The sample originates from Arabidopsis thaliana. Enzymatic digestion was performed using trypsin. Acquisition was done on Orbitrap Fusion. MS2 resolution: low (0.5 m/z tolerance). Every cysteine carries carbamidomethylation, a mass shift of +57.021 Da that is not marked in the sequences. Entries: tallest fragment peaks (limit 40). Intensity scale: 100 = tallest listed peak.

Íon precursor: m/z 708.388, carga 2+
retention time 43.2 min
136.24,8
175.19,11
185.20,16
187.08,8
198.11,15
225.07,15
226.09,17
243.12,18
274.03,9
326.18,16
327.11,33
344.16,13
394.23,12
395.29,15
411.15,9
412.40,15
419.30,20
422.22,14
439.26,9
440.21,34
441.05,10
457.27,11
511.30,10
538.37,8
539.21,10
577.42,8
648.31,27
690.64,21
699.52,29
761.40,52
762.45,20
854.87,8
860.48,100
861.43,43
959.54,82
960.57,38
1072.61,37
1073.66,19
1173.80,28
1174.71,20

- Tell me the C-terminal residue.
  R, arginine.

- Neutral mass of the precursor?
  The calculation (m/z − 1.00728) × 2 returns 1414.761 Da.

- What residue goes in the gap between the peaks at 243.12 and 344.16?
  Gap: 101.04 | Match: threonine (T) | Residue mass: 101.05

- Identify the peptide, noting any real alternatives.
  - QNTLVVLNDMLR, 0.99

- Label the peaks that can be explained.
  175.19 -> y1 | 225.07 -> b2-H2O | 226.09 -> b2-NH3 | 243.12 -> b2 | 326.18 -> b3-H2O | 327.11 -> b3-NH3 | 344.16 -> b3 | 419.30 -> y3 | 439.26 -> b4-H2O | 440.21 -> b4-NH3 | 441.05 -> b4-NH3 13C | 457.27 -> b4 | 538.37 -> b5-H2O | 539.21 -> b5-NH3 | 648.31 -> y5 | 699.52 -> p-H2O(2+) | 761.40 -> y6 | 762.45 -> y6 13C | 860.48 -> y7 | 861.43 -> y7 13C | 959.54 -> y8 | 960.57 -> y8 13C | 1072.61 -> y9 | 1073.66 -> y9 13C | 1173.80 -> y10 | 1174.71 -> y10 13C

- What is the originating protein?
  (thale cress) hypothetical protein (AT9943_LOCUS5034, A0A7G2E565), residues 92 to 103; the same sequence is also encoded elsewhere (other genes: 3).

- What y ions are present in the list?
  y1, y3, y5, y6, y7, y8, y9 and y10.

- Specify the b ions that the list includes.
  b2, b3 and b4.

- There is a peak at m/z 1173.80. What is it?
  The peak at m/z 1173.80 belongs to y10, i.e. the last 10 residues (TLVVLNDMLR), charge 1+.